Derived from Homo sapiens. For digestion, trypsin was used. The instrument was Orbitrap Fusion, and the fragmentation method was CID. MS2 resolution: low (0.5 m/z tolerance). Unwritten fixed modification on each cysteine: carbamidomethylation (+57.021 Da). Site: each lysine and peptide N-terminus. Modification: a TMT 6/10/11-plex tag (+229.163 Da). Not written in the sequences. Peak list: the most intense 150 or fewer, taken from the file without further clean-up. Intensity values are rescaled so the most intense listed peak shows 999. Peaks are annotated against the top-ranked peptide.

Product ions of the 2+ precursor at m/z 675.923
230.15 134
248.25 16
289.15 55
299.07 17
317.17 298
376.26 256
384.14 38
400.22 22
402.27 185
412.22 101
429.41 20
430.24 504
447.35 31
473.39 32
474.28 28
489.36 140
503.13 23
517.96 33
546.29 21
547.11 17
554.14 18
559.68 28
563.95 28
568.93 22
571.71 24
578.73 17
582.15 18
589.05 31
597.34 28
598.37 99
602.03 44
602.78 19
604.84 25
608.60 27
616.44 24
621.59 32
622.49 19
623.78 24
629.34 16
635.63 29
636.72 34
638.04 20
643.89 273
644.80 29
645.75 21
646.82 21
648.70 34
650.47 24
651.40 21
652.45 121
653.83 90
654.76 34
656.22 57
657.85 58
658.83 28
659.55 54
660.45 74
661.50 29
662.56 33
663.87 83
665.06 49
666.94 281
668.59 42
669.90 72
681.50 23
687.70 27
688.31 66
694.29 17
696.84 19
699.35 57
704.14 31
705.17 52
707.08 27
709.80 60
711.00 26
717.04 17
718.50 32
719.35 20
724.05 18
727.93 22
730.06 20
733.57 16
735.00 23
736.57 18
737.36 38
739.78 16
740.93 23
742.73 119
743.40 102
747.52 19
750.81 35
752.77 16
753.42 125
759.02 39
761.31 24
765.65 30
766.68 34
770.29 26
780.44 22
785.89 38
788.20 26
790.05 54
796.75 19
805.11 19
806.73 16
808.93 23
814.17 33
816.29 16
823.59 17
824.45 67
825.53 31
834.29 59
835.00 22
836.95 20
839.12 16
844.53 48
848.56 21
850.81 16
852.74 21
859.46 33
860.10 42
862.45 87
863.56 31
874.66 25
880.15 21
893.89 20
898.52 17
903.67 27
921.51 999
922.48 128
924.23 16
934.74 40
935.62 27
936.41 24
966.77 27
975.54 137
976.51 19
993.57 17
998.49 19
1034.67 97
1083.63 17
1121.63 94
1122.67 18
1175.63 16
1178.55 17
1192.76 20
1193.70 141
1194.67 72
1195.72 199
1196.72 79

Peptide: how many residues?
A total of 8 residues.

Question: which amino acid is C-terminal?
Lysine, K.

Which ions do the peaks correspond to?
376.26 [y1 +K]; 489.36 [y2 +I]; 652.45 [y3 +Y]; 753.42 [y4 +T]; 824.45 [y5 +A]; 921.51 [y6 +P]; 1034.67 [y7 +L]; 317.17 [b1 +S]; 430.24 [b2 +L]; 598.37 [b4 +PA]; 699.35 [b5 +T]; 862.45 [b6 +Y]; 975.54 [b7 +I]; 412.22 [b2-H2O]; 844.53 [b6-H2O]; 289.15 [a1]; 402.27 [a2]; 666.94 [p-H2O++]; 825.53 [y5 isotope]; 863.56 [b6 isotope]; 922.48 [y6 isotope]; 976.51 [b7 isotope]

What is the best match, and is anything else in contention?
SLPATYIK [firm, 99%]

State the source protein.
Regulating synaptic membrane exocytosis protein 3 (RIMS3, Q9UJD0), residues 189 to 196.

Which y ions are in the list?
y1, y2, y3, y4, y5, y6 and y7.

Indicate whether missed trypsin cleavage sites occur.
No site was missed.